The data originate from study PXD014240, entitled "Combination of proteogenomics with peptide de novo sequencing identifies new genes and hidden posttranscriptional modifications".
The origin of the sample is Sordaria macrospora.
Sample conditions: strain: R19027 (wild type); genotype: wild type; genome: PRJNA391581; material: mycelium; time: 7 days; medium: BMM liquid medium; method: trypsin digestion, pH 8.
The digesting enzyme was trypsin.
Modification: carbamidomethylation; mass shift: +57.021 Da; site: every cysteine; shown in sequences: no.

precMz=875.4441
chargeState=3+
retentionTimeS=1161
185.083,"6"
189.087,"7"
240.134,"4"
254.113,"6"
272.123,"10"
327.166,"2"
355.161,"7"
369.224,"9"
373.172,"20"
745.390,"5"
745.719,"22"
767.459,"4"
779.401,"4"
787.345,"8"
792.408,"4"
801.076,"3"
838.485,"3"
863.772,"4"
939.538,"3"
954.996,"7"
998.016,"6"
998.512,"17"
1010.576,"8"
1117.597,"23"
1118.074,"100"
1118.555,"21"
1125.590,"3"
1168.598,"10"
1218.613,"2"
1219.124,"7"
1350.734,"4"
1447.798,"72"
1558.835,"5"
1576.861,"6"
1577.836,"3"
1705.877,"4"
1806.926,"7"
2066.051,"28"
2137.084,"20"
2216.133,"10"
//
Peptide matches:
1. TSTTPAASTTEEPPKDATAAAQKPPR, almost certain, 99%
Modifications: none
Formula: C110H182N32O42
Precursor error: +0.6 ppm
Explained intensity: 53%
Measured neutral mass: 2623.310 Da
Assigned peaks:
369.224,y3
767.459,y7
838.485,y8
939.538,y9
1010.576,y10
1125.590,y11
1350.734,y13
1447.798,y14
1576.861,y15
1705.877,y16
1806.926,y17
998.016,y19 2+
2066.051,y20
2137.084,y21
1117.597,y22 2+
1218.613,y24 2+
189.087,b2
1558.835,y15-H2O
2216.133,y22-H2O
272.123,b3-H2O
373.172,b4-H2O
240.134,int. PAA
327.166,int. PAAS